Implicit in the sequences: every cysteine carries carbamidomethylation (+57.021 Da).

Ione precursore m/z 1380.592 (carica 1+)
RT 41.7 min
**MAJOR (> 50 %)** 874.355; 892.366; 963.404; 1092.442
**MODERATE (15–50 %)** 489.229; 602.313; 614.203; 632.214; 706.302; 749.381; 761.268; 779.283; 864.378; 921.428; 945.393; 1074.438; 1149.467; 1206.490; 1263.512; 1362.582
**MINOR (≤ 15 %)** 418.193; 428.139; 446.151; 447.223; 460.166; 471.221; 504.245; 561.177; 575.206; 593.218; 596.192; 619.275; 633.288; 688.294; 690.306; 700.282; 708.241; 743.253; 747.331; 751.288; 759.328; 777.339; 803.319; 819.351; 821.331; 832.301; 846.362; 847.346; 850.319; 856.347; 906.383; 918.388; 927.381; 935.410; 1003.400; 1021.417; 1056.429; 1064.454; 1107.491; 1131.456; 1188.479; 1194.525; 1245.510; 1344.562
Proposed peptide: ADSGEGDFLAEGGGV - confident, 99%
Modified residues: none
Theoretical neutral mass: 1379.5841 Da
Explained intensity: 73%
Cleavages seen: 11 of 14
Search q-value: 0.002
Protein's organism: Homo sapiens
Neutral mass: 1379.585 Da
Identified fragments: 418.193 y5+, 447.223 internal DFLA, 460.166 b5+, 489.229 y6+, 602.313 y7+, 614.203 b7-H2O+, 632.214 b7+, 749.381 y8+, 751.288 a8+, 761.268 b8-H2O+, 779.283 b8+, 874.355 b9-H2O+, 892.366 b9+, 921.428 y10+, 935.410 a10+, 945.393 b10-H2O+, 963.404 b10+, 1064.454 a11+, 1074.438 b11-H2O+, 1092.442 b11+, 1107.491 y12+, 1131.456 b12-H2O+, 1149.467 b12+, 1188.479 b13-H2O+, 1194.525 y13+, 1206.490 b13+, 1245.510 b14-H2O+, 1263.512 b14+, 1362.582 prec-H2O+

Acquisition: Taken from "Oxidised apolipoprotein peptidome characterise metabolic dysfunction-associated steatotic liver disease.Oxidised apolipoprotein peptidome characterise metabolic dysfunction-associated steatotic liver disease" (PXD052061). Species sampled: Homo sapiens. Sample details: material: serum. The peptides under study were measured in the absence of a protease digestion step. The spectra were recorded on Q Exactive.